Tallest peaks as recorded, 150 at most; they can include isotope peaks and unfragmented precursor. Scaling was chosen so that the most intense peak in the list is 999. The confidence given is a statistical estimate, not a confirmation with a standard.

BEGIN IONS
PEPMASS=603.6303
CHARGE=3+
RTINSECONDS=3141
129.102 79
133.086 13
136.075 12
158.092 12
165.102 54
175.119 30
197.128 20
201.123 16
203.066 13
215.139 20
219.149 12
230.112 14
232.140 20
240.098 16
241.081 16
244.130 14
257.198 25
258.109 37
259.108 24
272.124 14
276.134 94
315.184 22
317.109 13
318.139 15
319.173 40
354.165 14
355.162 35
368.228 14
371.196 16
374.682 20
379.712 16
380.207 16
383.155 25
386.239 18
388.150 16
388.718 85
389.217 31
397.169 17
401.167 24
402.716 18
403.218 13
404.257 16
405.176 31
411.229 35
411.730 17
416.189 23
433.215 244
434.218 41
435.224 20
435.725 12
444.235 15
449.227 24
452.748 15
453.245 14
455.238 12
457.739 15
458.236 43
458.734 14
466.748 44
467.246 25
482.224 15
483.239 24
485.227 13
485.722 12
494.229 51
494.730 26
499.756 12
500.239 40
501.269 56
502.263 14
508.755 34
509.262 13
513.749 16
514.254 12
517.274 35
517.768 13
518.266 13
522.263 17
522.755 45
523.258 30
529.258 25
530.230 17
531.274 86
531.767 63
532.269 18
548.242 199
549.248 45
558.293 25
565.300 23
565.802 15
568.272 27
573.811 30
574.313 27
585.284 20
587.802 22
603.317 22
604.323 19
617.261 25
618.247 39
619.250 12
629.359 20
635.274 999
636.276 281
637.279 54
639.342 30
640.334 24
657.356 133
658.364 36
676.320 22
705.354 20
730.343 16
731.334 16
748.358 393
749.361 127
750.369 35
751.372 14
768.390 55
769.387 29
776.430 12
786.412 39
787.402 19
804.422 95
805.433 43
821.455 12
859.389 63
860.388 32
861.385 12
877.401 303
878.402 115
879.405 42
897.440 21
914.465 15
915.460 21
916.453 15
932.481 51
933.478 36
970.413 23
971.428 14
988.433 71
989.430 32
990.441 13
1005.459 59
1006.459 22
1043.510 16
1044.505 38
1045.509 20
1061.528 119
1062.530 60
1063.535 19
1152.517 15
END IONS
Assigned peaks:
175.119,y1 +R
232.140,y2 +G
319.173,y3 +S
433.215,y4 +N
548.242,y5 +N[Deamidated]
635.274,y6 +S
318.139,y6²⁺
748.358,y7 +I
374.682,y7²⁺
877.401,y8 +E
1005.459,y9 +Q
1152.517,y10 +F
257.198,b2 +KK
129.102,b2²⁺
386.239,b3 +E
501.269,b4 +N[Deamidated]
558.293,b5 +G
657.356,b6 +V
804.422,b7 +F
402.716,b7²⁺
932.481,b8 +Q
466.748,b8²⁺
1061.528,b9 +E
531.274,b9²⁺
587.802,b10²⁺ +I
158.092,y1-NH3
416.189,y4-NH3
530.230,y5-H2O
617.261,y6-H2O
618.247,y6-NH3
730.343,y7-H2O
731.334,y7-NH3
859.389,y8-H2O
988.433,y9-NH3
494.229,y9-H2O²⁺
368.228,b3-H2O
639.342,b6-H2O
640.334,b6-NH3
786.412,b7-H2O
787.402,b7-NH3
914.465,b8-H2O
915.460,b8-NH3
457.739,b8-H2O²⁺
458.236,b8-NH3²⁺
1043.510,b9-H2O
1044.505,b9-NH3
522.263,b9-H2O²⁺
522.755,b9-NH3²⁺
629.359,a6
776.430,a7
201.123,int IS
203.066,int SN[Deamidated]
230.112,int QE-CO
240.098,int QE-H2O
258.109,int QE
272.124,int N[Deamidated]GV
276.134,int FQ
317.109,int SN[Deamidated]N
401.167,int EN[Deamidated]GV
405.176,int FQE
403.218,b7²⁺+i
434.218,y4+i
435.224,y4+2i
458.734,b8-NH3²⁺+i
467.246,b8²⁺+i
494.730,y9-H2O²⁺+i
523.258,b9-NH3²⁺+i
549.248,y5+i
619.250,y6-NH3+i
636.276,y6+i
637.279,y6+2i
658.364,b6+i
749.361,y7+i
750.369,y7+2i
751.372,y7+3i
805.433,b7+i
860.388,y8-H2O+i
861.385,y8-H2O+2i
878.402,y8+i
879.405,y8+2i
933.478,b8+i
989.430,y9-NH3+i
990.441,y9-NH3+2i
1006.459,y9+i
1045.509,b9-NH3+i
1062.530,b9+i
1063.535,b9+2i
Candidates:
#1 KKEN[Deamidated]GVFQEISN[Deamidated]NSGR [90%]
PTMs: deamidation on N4 and deamidation on N12; Monoisotopic mass: 1807.8701 Da; Bond coverage: 14 of 15; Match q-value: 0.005

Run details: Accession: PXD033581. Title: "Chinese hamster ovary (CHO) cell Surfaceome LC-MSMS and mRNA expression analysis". Species of origin: Cricetulus griseus. Sample conditions: strain: CHO cells; material: cells; extract: cell surface capture N-glycopeptides (biotin hydrazide, streptavidin, PNGaseF release). Proteolytic enzyme: trypsin. Instrument: Q Exactive HF-X.